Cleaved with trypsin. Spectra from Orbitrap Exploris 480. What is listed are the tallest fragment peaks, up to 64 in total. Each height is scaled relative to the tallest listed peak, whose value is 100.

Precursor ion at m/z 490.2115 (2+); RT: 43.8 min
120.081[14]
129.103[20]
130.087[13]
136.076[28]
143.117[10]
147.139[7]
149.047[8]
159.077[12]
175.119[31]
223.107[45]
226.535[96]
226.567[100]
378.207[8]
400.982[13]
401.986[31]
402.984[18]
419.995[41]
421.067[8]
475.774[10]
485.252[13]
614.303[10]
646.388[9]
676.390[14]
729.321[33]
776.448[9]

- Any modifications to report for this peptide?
  None.

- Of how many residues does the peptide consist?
  7 residues.

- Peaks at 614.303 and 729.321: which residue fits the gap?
  Spacing 115.018 -> aspartate (D), residue mass 115.027.

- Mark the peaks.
  175.119 is y1, 485.252 is y3, 614.303 is y4, 729.321 is y5, 223.107 is a2, 120.081 is imm F, 136.076 is imm Y

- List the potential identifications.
  SYDEYFR
Est. probability: 98%